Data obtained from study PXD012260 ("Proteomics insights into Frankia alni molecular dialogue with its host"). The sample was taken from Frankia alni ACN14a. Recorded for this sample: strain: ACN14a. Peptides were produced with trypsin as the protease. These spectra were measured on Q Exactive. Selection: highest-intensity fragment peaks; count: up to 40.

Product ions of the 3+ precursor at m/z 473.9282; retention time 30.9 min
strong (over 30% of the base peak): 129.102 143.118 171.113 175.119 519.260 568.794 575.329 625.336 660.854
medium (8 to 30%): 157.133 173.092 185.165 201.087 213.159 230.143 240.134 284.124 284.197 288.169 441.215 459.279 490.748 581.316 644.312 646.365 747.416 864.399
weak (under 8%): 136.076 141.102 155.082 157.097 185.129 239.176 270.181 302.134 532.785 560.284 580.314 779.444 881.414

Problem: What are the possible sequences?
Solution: VAIVGVGYSDAGRR
Estimated confidence: 0.99
Next best: none in contention

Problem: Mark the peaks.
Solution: 129.102 -> int. VG-CO, 136.076 -> Imm-Y, 143.118 -> a2, 157.097 -> int. VG, 157.133 -> int. AI-CO, 171.113 -> b2, 175.119 -> y1, 185.129 -> int. AI, 185.165 -> int. IV-CO, 213.159 -> int. IV, 230.143 -> y4(2+), 270.181 -> int. IVG, 284.197 -> b3, 441.215 -> y8(2+), 459.279 -> y4, 490.748 -> y9(2+), 519.260 -> y10(2+), 560.284 -> y11-NH3(2+), 568.794 -> y11(2+), 625.336 -> y12(2+), 644.312 -> y6-NH3, 660.854 -> y13(2+), 864.399 -> y8-NH3, 881.414 -> y8

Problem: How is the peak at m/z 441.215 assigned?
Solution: The peak at m/z 441.215 comes from y8(2+), that is, the last 8 residues (GYSDAGRR), charge 2+.